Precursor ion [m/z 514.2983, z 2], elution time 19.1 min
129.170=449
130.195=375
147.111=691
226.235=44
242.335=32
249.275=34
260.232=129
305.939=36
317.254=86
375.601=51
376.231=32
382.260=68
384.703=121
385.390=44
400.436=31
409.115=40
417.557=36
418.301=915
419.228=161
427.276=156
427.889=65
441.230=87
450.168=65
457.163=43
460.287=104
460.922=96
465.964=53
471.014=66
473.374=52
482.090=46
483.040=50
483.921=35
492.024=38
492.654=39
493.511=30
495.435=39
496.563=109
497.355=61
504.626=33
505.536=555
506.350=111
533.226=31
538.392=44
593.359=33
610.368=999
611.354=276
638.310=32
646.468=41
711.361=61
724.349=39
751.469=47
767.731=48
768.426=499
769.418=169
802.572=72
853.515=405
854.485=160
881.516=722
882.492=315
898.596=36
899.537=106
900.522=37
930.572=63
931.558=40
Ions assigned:
y1	147.111
b7++	384.703
Peptide: PQRLDTGLK
Confidence: probable, 85%
Chemical formula: C44H78N14O14
Theoretical neutral mass: 1026.5822 Da
Order taken from the database: P1-G7

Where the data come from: Dissociation method: HCD. Material: synthetic peptides.